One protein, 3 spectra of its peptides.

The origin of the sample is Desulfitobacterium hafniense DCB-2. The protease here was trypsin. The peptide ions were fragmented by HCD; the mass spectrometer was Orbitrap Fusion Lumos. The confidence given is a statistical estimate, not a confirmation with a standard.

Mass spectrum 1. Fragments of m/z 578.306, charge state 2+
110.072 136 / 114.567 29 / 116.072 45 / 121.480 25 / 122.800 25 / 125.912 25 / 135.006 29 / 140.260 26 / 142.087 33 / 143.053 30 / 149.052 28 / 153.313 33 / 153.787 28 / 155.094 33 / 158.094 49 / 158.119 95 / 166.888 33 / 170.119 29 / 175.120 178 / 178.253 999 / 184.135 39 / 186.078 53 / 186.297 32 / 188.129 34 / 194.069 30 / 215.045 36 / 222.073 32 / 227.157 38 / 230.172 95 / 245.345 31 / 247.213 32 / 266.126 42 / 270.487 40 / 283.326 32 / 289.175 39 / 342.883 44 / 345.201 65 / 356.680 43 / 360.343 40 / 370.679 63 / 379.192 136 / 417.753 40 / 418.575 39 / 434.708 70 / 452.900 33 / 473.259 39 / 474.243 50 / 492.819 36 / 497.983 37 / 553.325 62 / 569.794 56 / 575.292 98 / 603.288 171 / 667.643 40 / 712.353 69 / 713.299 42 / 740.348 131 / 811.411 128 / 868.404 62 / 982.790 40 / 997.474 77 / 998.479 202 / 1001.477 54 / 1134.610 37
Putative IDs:
#1 [TMT6plex]-DEEHQLR	confident
Annotation: y_1 175.120; b_3 603.288; Imm-H 110.072; b_4 740.348; y_6 811.411; a_3 575.292; cleaved tag 230.172; b_5(2+) 434.708; a_4 712.353; b_1 345.201; b_4(2+) 370.679; y_4 553.325; b_5 868.404; prec-17(2+) 569.794; b_2 474.243; y_1-17 158.094

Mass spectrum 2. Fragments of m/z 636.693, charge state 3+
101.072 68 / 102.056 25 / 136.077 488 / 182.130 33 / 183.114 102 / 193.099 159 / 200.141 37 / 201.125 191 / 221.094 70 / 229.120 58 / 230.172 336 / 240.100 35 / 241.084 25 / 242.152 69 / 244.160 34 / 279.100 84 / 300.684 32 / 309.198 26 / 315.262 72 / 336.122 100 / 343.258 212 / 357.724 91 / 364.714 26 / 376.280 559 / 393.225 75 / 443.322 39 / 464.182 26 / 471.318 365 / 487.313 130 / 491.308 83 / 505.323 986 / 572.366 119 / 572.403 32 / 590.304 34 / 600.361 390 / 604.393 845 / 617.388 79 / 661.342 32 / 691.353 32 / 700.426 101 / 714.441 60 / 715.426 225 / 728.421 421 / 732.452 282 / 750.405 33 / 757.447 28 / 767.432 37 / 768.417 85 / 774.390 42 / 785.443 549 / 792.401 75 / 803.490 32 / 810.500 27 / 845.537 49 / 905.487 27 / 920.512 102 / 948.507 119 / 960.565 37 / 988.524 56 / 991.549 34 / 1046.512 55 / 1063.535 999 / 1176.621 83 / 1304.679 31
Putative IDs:
#1 [TMT6plex]-LQEQGYDLQVEK[TMT6plex]	confident
Annotation: b_7 1063.535; y_2 505.323; y_3 604.393; y_1 376.280; b_5 785.443; Imm-Y 136.077; b_4 728.421; b_3 600.361; b_2 471.318; cleaved tag 230.172; y_4 732.452; y_4-17 715.426; b_1 343.258; internal DL-28 201.125; internal GY-28 193.099; y_2-18 487.313; a_3 572.366; b_6 948.507; a_6 920.512; a_4 700.426; internal GYD 336.122; y_4-18(2+) 357.724; b_5-17 768.417; internal YD 279.100; b_8 1176.621; a_1 315.262; internal GY 221.094; internal LQ 242.152; Imm-Q 101.072; y_4-18 714.441; internal DL 229.120; b_7-17 1046.512; y_5 845.537; a_2 443.322; y_6 960.565; b_5-18 767.432; y_2-18(2+) 244.160; b_9 1304.679; a_5 757.447; internal QGYD 464.182; Imm-E 102.056

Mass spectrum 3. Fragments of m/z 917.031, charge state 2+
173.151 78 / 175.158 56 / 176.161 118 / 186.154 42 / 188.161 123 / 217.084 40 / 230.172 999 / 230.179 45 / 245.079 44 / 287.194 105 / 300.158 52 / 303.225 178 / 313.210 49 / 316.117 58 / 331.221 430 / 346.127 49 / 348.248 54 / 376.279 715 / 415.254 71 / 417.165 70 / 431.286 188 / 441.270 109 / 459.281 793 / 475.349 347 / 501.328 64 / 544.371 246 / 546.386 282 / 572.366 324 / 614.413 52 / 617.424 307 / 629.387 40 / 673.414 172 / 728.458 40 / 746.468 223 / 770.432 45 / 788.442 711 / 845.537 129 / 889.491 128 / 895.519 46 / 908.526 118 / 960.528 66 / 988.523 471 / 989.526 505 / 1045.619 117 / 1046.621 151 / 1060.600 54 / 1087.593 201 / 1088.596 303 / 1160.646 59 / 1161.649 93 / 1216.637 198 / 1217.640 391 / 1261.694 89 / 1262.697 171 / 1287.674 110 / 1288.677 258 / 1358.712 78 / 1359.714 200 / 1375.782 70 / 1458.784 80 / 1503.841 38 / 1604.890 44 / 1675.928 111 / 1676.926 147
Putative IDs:
#1 [TMT6plex]-TQITDEAVEAAVK[TMT6plex]	confident
Annotation: cleaved tag 230.172; b_2 459.281; y_1 376.279; b_5 788.442; b_7+i 989.526; b_7 988.523; b_1 331.221; y_2 475.349; b_3 572.366; y_4 617.424; y_3 546.386; a_3 544.371; y_5 746.468; b_8 1087.593; b_9 1216.637; a_2 431.286; a_1 303.225; b_4 673.414; y_8+i 1046.621; y_6 845.537; y_8 1045.619; b_10 1287.674; b_2-18 441.270; y_10 1261.694; b_11 1358.712; internal TDEA 417.165; a_7 960.528; y_9 1160.646; internal DEA 316.117; internal EAV 300.158; internal TDE 346.127; b_5-18 770.432; internal DE 245.079; y_5-18 728.458; internal TD 217.084

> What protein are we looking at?
ATPase AAA-2 domain protein (Dhaf_0389, B8G1T3).

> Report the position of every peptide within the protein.
TQITDEAVEAAVK (372-384), DEEHQLR (452-458), LQEQGYDLQVEK (742-753).

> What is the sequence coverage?
Residues covered: 32; residues in the protein: 826; coverage: 4%.